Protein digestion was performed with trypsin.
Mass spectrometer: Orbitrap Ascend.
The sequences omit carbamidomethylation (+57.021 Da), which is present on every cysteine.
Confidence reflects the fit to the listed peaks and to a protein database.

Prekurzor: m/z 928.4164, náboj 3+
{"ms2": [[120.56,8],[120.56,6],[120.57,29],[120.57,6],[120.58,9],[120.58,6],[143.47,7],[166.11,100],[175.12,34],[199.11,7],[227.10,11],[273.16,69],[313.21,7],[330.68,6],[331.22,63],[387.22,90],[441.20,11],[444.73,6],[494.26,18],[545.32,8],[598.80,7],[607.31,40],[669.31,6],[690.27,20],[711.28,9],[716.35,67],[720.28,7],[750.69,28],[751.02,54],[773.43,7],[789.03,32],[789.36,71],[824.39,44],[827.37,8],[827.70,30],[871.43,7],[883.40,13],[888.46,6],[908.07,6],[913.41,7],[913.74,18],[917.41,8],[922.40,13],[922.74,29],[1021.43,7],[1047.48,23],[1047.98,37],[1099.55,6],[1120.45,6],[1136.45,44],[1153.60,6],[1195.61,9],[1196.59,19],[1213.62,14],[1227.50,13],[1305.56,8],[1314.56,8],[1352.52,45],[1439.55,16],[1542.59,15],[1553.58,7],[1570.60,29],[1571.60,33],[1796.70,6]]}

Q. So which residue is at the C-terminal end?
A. R, that is, arginine.

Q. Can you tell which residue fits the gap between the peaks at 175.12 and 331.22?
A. Gap: 156.10 | Match: arginine (R) | Residue mass: 156.10

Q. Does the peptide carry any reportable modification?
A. No, there is none to report.

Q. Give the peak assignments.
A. y1 = 175.12 | y2 = 331.22 | y2²⁺ = 166.11 | y4 = 545.32 | y4²⁺ = 273.16 | y5²⁺ = 330.68 | y6 = 773.43 | y6²⁺ = 387.22 | y7 = 888.46 | y7²⁺ = 444.73 | y8²⁺ = 494.26 | y10 = 1213.62 | y10²⁺ = 607.31 | y12²⁺ = 716.35 | y14²⁺ = 824.39 | y16²⁺ = 917.41 | y18²⁺ = 1047.48 | y21³⁺ = 827.37 | b6 = 690.27 | b9 = 1021.43 | b10 = 1136.45 | b12 = 1352.52 | b13 = 1439.55 | b13²⁺ = 720.28 | b14 = 1570.60 | b16 = 1796.70 | y2-H2O = 313.21 | y7-NH3 = 871.43 | y9-NH3 = 1099.55 | y10-H2O = 1195.61 | y10-NH3 = 1196.59 | y10-NH3²⁺ = 598.80 | b13-H2O²⁺ = 711.28 | b14-NH3 = 1553.58 | a14 = 1542.59 | p-H2O³⁺ = 922.40 | p-NH3³⁺ = 922.74 | int. PE-CO = 199.11 | int. PE = 227.10 | int. PEVD = 441.20 | int. PEVDLD = 669.31 | y18²⁺ iso1 = 1047.98 | b14 iso1 = 1571.60

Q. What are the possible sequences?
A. TSDDDRPYADTDSMPEVDLDVDRR - 0.90